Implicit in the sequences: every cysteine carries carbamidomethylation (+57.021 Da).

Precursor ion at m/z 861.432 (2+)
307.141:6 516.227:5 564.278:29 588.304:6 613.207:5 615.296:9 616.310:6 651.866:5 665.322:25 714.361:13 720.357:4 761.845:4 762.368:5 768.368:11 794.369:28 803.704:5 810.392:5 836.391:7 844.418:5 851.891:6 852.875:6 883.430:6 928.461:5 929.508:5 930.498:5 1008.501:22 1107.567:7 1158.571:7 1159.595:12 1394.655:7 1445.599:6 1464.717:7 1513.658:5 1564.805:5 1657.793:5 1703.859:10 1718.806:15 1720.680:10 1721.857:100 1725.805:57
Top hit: SAVEEVVK[+86.0368]ETPEYR (90%)
Calculated monoisotopic mass: 1720.8519 Da | Matched intensity: 51% | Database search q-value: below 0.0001 | Source protein: E3 ubiquitin-protein ligase BRE1A (Rnf20, Q5DTM8) | Taxon: Mus musculus
Explained peaks: 564.28 [y4]; 665.32 [y5]; 794.37 [y6]; 1008.50 [y7]; 1107.57 [y8]; 1464.72 [y11]; 516.23 [b5]; 615.30 [b6]; 714.36 [b7]; 1158.57 [b10]; 1721.86 [precursor]

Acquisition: Sample origin: Mus musculus. Sample conditions: material: kidney. Protease used: trypsin. The experiment used timsTOF Pro as its mass spectrometer. The peak lists were processed by MaxQuant, which moves fragments of known charge to their 1+ m/z.